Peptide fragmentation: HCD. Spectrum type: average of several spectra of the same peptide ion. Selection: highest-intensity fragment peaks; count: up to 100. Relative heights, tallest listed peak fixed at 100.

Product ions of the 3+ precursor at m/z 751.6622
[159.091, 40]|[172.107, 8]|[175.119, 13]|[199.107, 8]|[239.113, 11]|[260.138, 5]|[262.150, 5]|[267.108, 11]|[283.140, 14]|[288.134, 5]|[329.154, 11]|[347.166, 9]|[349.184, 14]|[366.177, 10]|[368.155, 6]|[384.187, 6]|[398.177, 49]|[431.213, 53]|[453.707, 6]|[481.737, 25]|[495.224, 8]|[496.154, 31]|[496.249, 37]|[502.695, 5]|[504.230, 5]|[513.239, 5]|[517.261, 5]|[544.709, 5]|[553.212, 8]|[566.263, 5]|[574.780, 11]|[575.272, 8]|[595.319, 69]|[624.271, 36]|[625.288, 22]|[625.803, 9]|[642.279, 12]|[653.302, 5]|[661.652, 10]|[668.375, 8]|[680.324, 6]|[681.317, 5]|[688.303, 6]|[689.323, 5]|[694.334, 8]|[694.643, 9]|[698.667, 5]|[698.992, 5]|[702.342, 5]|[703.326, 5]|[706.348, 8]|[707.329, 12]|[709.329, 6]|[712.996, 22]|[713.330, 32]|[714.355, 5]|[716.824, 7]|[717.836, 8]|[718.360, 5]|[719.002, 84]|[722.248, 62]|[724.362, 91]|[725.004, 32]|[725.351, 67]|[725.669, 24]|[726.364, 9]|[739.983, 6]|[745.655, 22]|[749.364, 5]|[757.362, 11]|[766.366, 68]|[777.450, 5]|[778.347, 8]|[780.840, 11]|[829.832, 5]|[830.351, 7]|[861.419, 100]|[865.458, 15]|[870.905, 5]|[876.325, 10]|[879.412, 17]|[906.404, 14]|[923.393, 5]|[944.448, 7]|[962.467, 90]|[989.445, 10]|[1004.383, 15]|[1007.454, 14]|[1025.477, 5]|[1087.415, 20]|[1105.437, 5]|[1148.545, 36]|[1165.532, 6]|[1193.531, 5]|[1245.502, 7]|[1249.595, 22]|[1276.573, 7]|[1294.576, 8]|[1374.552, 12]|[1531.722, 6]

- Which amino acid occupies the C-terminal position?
  Arginine, symbol R.

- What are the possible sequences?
  1. GDRS[Phospho]PEPGQTWTHEVFSSR - 0.99

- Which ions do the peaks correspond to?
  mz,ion
861.42,y7
724.36,y6
962.47,y8
719.00,prec-98(3+)
595.32,y5
766.37,y13(2+)
722.25,b6
431.21,y7(2+)
398.18,b4-98
159.09,imm. W
496.25,y4
624.27,b6-98
1148.55,y9
496.15,b4
481.74,y8(2+)
1249.60,y10
745.66,prec-18(3+)
1087.42,b10-18
879.41,y15(2+)
1004.38,b9
906.40,b9-98
283.14,int. PGQ
349.18,y3
1007.45,b10-98
175.12,y1
1374.55,b12-18
642.28,y16(3+)
707.33,y6-17
757.36,y13-18(2+)
574.78,y9(2+)
267.11,int. HE
239.11,int. TH
329.15,b3
780.84,b14-98(2+)
876.33,b8
366.18,int. HEV
553.21,b10(2+)
1294.58,b12-98
706.35,y6-18
575.27,y9(2+)+i
495.22,b5-98
778.35,b8-98
717.84,y12(2+)
944.45,y8-18
453.71,b9-98(2+)
384.19,int. PGQT
1531.72,y13
680.32,y11-18(2+)
709.33,y12-17(2+)
368.16,int. THE
829.83,b14(2+)
566.26,y9-17(2+)
1193.53,b11-98
870.91,y15-17(2+)
262.15,y2
544.71,b10-17(2+)
260.14,int. TW-28
513.24,int. HEVF
504.23,b10-98(2+)
502.70,b9(2+)
288.13,int. TW
689.32,y11(2+)
1105.44,b10